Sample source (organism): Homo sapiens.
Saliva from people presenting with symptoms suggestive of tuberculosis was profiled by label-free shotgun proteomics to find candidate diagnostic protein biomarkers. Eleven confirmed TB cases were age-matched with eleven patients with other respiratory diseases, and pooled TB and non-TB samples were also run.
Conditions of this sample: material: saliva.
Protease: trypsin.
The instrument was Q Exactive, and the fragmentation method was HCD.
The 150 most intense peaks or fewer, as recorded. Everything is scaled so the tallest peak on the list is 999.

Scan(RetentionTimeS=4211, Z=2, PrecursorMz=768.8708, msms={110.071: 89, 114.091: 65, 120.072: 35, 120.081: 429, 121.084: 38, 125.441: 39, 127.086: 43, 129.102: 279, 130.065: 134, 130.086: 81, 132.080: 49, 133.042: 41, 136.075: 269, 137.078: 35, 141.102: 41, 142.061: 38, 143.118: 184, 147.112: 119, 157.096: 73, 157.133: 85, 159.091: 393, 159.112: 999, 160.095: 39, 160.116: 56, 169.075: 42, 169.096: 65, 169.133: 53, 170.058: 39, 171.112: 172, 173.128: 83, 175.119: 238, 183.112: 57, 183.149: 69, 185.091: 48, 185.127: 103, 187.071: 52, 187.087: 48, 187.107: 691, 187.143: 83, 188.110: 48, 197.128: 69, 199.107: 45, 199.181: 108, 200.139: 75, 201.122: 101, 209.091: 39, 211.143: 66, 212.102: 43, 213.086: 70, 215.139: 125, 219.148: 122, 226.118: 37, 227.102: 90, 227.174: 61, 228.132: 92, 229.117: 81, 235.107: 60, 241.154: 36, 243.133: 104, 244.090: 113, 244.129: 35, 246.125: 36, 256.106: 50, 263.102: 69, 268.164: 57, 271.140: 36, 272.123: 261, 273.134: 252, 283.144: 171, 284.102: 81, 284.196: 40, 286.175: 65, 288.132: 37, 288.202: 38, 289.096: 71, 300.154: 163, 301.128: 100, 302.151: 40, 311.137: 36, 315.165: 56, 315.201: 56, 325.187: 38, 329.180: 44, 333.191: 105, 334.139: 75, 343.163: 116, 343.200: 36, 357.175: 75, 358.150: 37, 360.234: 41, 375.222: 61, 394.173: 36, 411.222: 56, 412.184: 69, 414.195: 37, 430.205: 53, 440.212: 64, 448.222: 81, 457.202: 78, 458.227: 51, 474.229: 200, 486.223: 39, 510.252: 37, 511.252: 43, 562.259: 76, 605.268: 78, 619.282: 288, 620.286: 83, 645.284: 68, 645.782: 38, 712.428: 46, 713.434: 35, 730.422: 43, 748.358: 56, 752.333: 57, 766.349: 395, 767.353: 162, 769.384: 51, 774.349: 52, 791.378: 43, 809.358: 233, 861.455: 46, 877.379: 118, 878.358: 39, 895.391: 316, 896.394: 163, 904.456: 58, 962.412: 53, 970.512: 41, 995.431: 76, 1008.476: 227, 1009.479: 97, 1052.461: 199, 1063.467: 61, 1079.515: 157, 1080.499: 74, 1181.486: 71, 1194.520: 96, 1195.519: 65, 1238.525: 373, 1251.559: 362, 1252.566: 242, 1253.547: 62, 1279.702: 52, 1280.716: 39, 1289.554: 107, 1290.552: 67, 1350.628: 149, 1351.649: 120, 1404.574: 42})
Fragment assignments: y1 at 147.112, y2 at 333.191, y3 at 448.222, y4 at 562.259, y5 at 619.282, y6 at 766.349, y7 at 895.391, y8 at 1008.476, y9 at 1079.515, y11 at 1251.559, y12 at 1350.628, b2 at 187.107, b3 at 286.175, b4 at 343.200, b5 at 458.227, y1-H2O at 129.102, y1-NH3 at 130.086, y3-H2O at 430.205, y7-H2O at 877.379, y7-NH3 at 878.358, b2-H2O at 169.096, b3-H2O at 268.164, b4-H2O at 325.187, b5-H2O at 440.212, b6-H2O at 511.252, a2 at 159.112, a4 at 315.201, VG internal at 157.096, AL-CO internal at 157.133, AL internal at 185.127, DA internal at 187.071, LE-CO internal at 215.139, LE internal at 243.133, VGD internal at 272.123, DAL internal at 300.154, EFG internal at 334.139, GDAL internal at 357.175, immonium F at 120.081, immonium W at 159.091, immonium F 13C at 121.084, immonium W 13C at 160.095, a2 13C at 160.116, b2 13C at 188.110, y5 13C at 620.286, y6 13C at 767.353, y7 13C at 896.394, y8 13C at 1009.479, y11 13C at 1252.566
Best hit: SVVGDALEFGNS(+27.99)WK, probability 0.90
Chemical formula: C69H101N17O23; Monoisotopic mass: 1535.7256 Da; Bond coverage: 12 of 13; Taxon: Homo sapiens; Precursor neutral mass: 1535.727 Da; Stretches of unproven order: S1-V2